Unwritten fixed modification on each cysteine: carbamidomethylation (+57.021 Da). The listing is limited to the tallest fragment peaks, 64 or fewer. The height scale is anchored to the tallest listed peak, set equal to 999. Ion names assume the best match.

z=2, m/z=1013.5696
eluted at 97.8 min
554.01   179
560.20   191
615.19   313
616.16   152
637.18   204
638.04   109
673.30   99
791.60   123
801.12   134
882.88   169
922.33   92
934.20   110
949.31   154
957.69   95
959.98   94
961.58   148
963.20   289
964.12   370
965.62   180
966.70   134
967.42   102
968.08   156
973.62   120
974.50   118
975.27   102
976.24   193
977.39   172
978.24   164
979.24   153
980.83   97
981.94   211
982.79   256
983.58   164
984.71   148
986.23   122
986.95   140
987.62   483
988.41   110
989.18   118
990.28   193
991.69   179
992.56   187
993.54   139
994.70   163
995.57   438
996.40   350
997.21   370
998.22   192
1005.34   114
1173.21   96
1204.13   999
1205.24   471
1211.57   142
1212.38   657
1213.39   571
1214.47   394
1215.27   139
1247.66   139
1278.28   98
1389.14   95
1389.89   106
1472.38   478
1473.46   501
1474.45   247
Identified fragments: 560.20 = y5, 673.30 = y6, 949.31 = y8, 1472.38 = y13, 554.01 = b4, 964.12 = b8, 1473.46 = y13 iso1
Interpretation: YVYQPIEALYLLVVTNK (prob. 90%)
PTMs: none
Formula: C98H152N20O26
Monoisotopic mass: 2025.1187 Da
Precursor mass error: +3.0 ppm
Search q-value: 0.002
Order not fixed by the main ion series: Y1-Q4, P5-A8, Y10-L11, V13-K17

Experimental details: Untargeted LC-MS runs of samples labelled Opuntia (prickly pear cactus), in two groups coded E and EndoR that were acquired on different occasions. Enzymatic digestion was performed using trypsin. Note that fragmentation was by CID. Low-resolution MS/MS; allow 0.5 m/z on fragment masses.